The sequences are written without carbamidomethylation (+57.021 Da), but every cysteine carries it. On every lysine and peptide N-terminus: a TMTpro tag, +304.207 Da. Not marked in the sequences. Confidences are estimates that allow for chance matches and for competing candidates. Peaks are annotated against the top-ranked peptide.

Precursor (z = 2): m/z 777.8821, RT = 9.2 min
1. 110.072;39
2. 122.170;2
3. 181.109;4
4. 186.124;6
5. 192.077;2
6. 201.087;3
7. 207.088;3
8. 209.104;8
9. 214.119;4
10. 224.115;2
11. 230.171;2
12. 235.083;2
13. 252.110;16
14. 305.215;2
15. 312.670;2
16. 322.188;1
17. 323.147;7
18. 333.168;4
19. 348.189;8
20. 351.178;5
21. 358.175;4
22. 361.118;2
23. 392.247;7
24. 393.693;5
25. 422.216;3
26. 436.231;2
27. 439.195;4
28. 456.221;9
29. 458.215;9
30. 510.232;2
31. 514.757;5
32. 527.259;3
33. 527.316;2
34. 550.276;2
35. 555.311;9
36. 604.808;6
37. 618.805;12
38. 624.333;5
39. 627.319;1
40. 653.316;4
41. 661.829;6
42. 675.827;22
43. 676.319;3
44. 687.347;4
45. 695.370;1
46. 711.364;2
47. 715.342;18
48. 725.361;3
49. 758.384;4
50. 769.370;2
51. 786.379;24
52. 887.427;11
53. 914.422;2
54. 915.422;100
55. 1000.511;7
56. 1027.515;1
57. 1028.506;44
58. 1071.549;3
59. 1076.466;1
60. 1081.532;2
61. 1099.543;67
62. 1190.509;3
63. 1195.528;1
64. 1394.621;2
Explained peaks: y4+ 456.22, y5+ 527.26, b1+ 392.25, b2+ 555.31, b3+ 715.34, b4+ 786.38, b5+ 915.42, b6+ 1028.51, b7+ 1099.54, b8++ 618.81, b9++ 675.83, b10++ 725.36, y4-NH3+ 439.20, y5-NH3+ 510.23, b7-H2O+ 1081.53, a2+ 527.32, a3+ 687.35, a4+ 758.38, a5+ 887.43, a6+ 1000.51, a7+ 1071.55, internal-AH-CO 181.11, internal-NV-CO 186.12, internal-AE 201.09, internal-AH 209.10, internal-NV 214.12, internal-HN-CO 224.12, internal-HN 252.11, internal-IAH 322.19, internal-AHN 323.15, internal-HNV 351.18, internal-CAE 361.12, internal-AHNV 422.22, internal-IAHN 436.23, imm(H) 110.07, intact tag 305.22
Assignment: SYCAEIAHNVS, firm
Elemental formula: C60[13C]7H104N16[15N]2O22S
Calculated mass: 1553.7469 Da
Precursor error: +1.8 ppm
Backbone bonds with an ion: 10 of 10
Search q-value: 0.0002
Protein match: Large ribosomal subunit protein eL32 (Rpl32, P62911)
Precursor neutral mass: 1553.750 Da
Termini: one end was not made by the enzyme
Order not shown by the fragments: none

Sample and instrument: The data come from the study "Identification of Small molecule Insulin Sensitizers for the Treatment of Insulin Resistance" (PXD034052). Sample species: Mus musculus. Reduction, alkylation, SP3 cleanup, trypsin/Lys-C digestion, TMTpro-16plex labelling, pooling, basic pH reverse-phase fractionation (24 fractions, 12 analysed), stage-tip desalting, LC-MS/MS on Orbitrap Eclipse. Experimental condition: multiplex: pooled TMTpro-16plex channels of mixed experimental conditions. The peptides result from digestion with trypsin. Peptides were fragmented with HCD and the spectra were recorded on Orbitrap Eclipse.